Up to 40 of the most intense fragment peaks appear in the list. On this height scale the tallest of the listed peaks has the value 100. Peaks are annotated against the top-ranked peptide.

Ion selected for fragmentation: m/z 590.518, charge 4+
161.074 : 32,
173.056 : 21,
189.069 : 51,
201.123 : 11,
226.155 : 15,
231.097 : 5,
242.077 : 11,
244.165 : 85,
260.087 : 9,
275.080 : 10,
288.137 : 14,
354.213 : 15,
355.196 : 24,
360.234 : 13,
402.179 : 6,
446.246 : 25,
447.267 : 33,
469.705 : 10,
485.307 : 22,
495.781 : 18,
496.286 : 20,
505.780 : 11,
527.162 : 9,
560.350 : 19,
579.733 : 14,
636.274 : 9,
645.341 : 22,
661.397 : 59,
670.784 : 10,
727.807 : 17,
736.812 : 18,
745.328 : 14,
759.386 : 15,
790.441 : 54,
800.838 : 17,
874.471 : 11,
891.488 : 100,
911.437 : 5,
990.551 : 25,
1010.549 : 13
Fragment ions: b2 at 173.056, y2-H2O at 226.155, b3-H2O at 242.077, y2 at 244.165, b3 at 260.087, y3-H2O at 354.213, y3-NH3 at 355.196, internal-C[Carbamidomethyl]LQ at 402.179, y4 at 485.307, b11^2 at 579.733, b12^2 at 636.274, y5 at 645.341, b13-H2O^2 at 670.784, b14-H2O^2 at 727.807, b14^2 at 736.812, y6 at 759.386, b15^2 at 800.838, y16-NH3^2 at 911.437
Proposed sequence: DGSTC[Carbamidomethyl]SAGRHELSNQNC[Carbamidomethyl]LQPK
ID confidence: 90%
Modifications: carbamidomethylation on C5 and carbamidomethylation on C17
Calculated monoisotopic mass: 2358.0441 Da
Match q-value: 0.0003
Protein: L-rhamnose-binding lectin CSL1 isoform X1 (LOC106608489, A0A1S3SC33)
Protein positions: 258-278
Organism: Salmo salar
Another precursor seems to contribute: GMVTETISGKR (2+, m/z 589.81): b2 at 189.069, b3 at 288.137, y3 at 360.234, y4 at 447.267, y5 at 560.350, y6 at 661.397, y7 at 790.441, y8 at 891.488, y9 at 990.551

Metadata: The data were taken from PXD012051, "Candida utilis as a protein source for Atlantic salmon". Material from Salmo salar was analysed. The sample: material: blood plasma. Protease for the digest: trypsin. Instrument | Q Exactive.